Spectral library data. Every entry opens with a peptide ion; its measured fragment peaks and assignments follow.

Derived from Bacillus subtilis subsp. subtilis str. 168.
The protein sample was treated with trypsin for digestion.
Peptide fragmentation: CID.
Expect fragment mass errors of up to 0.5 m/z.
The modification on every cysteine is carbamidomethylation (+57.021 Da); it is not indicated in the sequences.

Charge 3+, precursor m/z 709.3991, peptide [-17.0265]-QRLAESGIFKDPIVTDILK
375.24,7%
449.77,6% y8^2+
504.32,5%
571.16,9%
581.26,10% b5
586.56,14%
589.48,8% y5
595.52,43%
605.67,8%
606.48,10%
614.96,100% b11^2+
615.90,7%
644.99,7% y11^2+
666.56,7%
673.45,11%
674.45,7%
679.30,8%
680.35,11%
681.31,6%
687.67,20%
688.63,23%
689.56,7%
691.22,16%
692.09,13%
693.44,8%
694.77,17%
697.05,7%
697.95,6%
698.58,9%
699.66,12%
700.63,25%
745.38,7%
769.74,6%
786.61,6%
801.62,6% y7
802.66,5%
813.55,6%
838.47,32% b8
839.60,13% b8 isotope
877.70,34% b16^2+
878.60,8%
884.76,6%
885.65,7%
898.57,64% y8
899.60,30% y8 isotope
900.57,19%
901.59,6%
915.42,6%
930.43,13% y17^2+
934.91,13%
957.70,11%
971.65,16%
985.54,32% b9
986.61,11% b9 isotope
990.64,8% b18^2+
1013.63,22% y9
1014.73,16% y9 isotope
1057.70,6%
1058.64,26%
1059.76,8%
1113.69,7% b10
1141.81,6% y10
1189.73,8%
1228.63,8% b11
Confidence: 99%

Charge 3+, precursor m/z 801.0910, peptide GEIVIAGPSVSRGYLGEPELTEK
300.08,3% b3
399.22,4% b4
425.29,2%
470.32,4%
474.33,2%
484.40,3%
512.33,7% b5
538.36,2%
555.37,4%
565.39,3%
583.32,11% b6
584.40,2% b6 isotope
640.36,5% b7
694.05,2%
701.39,4%
716.31,7% y6
737.39,2% b8
739.05,3%
740.18,7%
750.57,8% b15^2+
757.05,2%
758.31,5%
762.30,2%
764.19,2%
765.27,2%
766.42,4%
770.71,4%
771.49,4%
772.70,3%
773.47,3%
779.61,25%
780.55,3%
781.34,4%
783.49,9%
784.48,5%
787.11,15%
790.39,2%
791.83,2%
792.62,3%
843.70,6%
881.72,36% y16^2+
900.75,3%
902.54,9% y8
903.54,2% y8 isotope
910.20,100% y17^2+
911.03,4%
924.97,2%
925.63,2%
945.72,61% y18^2+
946.50,5%
965.13,4%
1002.28,45% y19^2+
1003.18,2%
1013.12,2% b20^2+
1015.67,3% y9
1051.82,22% y20^2+
1062.78,4%
1071.24,6%
1103.64,2%
1107.10,2%
1108.44,2%
1127.76,6%
1128.75,14%
1129.80,5%
Confidence: 99%

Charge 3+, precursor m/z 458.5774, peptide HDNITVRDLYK
147.13,9% y1
234.17,4%
253.07,12% b2
282.21,5%
291.21,4% b5^2+
310.20,7% y2
343.44,5%
397.34,9% y6^2+
405.79,7%
414.20,5%
415.17,11%
423.29,31% y3
424.40,4% y3 isotope
427.61,6%
428.37,7%
435.45,4%
436.49,14%
437.56,8%
438.54,4%
440.33,11%
441.29,10%
443.99,33%
446.85,17%
447.97,11%
449.09,11%
449.93,17%
451.98,6%
452.65,8% prec-18^3+
467.57,6%
476.44,100% b8^2+
480.26,9% b4
504.62,5%
518.85,21%
519.51,6%
523.94,6%
532.95,83% b9^2+
557.72,11%
561.60,33% y9^2+
563.05,13%
570.65,8%
571.47,12%
581.28,4% b5
585.95,4%
591.64,5%
592.84,6%
595.11,6%
600.50,62%
601.69,6%
605.65,23% b10-18^2+ or b10-17^2+
606.58,4%
613.60,7%
614.33,81% b10^2+
614.94,54%
619.06,67% y10^2+
622.04,5%
623.31,33%
623.95,18%
630.40,4%
646.36,5%
647.39,4%
699.47,6%
814.56,6%
975.62,6%
1090.68,7%
Confidence: 99%

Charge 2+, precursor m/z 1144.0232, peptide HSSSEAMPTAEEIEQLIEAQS
599.30,16% b6
613.29,16%
702.38,25% a7
712.33,19% b7-18
730.29,100% b7
806.29,14%
810.39,13%
830.02,14%
844.26,14%
853.38,13%
855.83,13%
861.93,40%
871.05,49% b16^2+
877.04,14%
915.66,15%
917.46,26% y8
918.44,17% y8 isotope
926.41,25%
927.54,23%
928.42,28% b9
962.09,16%
984.62,16%
991.99,52% b18^2+
999.30,48% b10
1005.08,14%
1009.84,25%
1016.78,14%
1018.47,23%
1026.08,34%
1027.57,83% b19^2+
1029.19,15%
1077.75,32%
1079.33,15%
1082.75,72%
1091.39,81%
1100.92,36%
1107.73,20%
1108.69,19%
1112.28,19%
1113.53,17%
1115.05,15%
1122.37,62%
1123.70,37%
1124.52,35%
1125.78,25%
1126.61,21%
1128.82,70%
1129.69,14%
1257.72,15% b12
1306.81,20%
1324.81,17%
1370.75,41% b13
1413.03,27%
1452.78,25%
1499.77,26% b14
1539.82,24% y14-18
1557.84,98% y14
1627.88,41% b15
1688.88,34% y15
1740.89,58% b16
1823.94,21%
1853.84,95% b17
1971.00,16%
1983.07,36% b18
Confidence: 99%